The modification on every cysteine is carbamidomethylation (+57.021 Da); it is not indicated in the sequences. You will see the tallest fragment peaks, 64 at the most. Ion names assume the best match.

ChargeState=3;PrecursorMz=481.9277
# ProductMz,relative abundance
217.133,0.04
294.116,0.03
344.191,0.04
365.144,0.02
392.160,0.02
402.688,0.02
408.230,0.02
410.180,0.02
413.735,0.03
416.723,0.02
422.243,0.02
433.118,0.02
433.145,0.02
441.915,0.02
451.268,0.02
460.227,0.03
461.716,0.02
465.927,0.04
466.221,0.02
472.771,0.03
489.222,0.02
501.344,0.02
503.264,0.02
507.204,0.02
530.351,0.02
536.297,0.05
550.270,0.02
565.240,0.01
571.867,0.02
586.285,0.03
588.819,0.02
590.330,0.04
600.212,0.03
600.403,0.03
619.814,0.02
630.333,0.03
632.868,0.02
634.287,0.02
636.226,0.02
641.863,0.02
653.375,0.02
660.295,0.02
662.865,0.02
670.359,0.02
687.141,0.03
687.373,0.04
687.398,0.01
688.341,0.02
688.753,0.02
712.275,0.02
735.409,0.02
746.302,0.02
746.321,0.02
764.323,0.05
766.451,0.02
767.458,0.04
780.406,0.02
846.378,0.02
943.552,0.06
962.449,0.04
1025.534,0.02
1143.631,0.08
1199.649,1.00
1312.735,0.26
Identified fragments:
590.330,y6
687.373,y7
344.191,y7^2
422.243,y8^2
536.297,y10^2
1199.649,y12
1312.735,y13
670.359,y7-NH3
413.735,y8-NH3^2
217.133,a2
Putative peptide: MLGAEVRPALSGSR [0.90]
Molecular formula: C60H106N20O19S | Calculated mass: 1442.7664 Da | Intensity explained: 54% | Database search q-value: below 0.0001 | Source protein: Tryptophan synthase beta chain (trpB, A0A1M5JDA4) | Order not fixed by the main ion series: G3-A4, E5-V6, A9-R14

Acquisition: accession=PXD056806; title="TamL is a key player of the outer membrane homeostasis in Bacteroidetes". Species: Flavobacterium johnsoniae. The sample: medium: CYE medium. Proteins were digested with trypsin. Acquisition was done on timsTOF Pro.